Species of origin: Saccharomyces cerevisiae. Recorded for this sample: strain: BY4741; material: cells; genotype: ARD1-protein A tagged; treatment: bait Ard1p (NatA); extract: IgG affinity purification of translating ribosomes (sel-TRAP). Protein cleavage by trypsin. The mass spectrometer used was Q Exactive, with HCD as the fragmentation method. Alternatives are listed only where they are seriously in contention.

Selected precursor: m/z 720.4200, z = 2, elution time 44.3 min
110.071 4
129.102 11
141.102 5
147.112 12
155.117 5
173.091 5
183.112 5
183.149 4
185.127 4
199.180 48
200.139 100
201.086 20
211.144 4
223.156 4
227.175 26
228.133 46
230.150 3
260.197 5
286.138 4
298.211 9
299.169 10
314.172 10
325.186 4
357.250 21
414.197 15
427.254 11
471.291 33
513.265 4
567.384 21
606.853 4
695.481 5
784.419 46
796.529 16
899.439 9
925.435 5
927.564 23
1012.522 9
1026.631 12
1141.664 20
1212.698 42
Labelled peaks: 147.112: y1 +K, 260.197: y2 +I, 357.250: y3 +P, 567.384: y5 +PL, 695.481: y6 +K, 796.529: y7 +T, 927.564: y8 +M, 1026.631: y9 +V, 1141.664: y10 +D, 1212.698: y11 +A, 606.853: y11^2+, 228.133: b2 +NI, 299.169: b3 +A, 414.197: b4 +D, 513.265: b5 +V, 129.102: y1-18, 200.139: a2, 183.149: internal-PL-28, 185.127: internal-IA, 211.144: internal-PL, 230.150: internal-TK, 286.138: internal-ADV
Putative peptide: NIADVMTKPLPIK
Posterior probability: 99%
Competing matches: none found
Modifications: none
Molecular formula: C65H114N16O18S
Monoisotopic mass: 1438.8218 Da
Share of listed intensity explained: 60%
Bond coverage: 10 of 12
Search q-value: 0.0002
Residues whose order the peaks leave open: N1-I2, P9-L10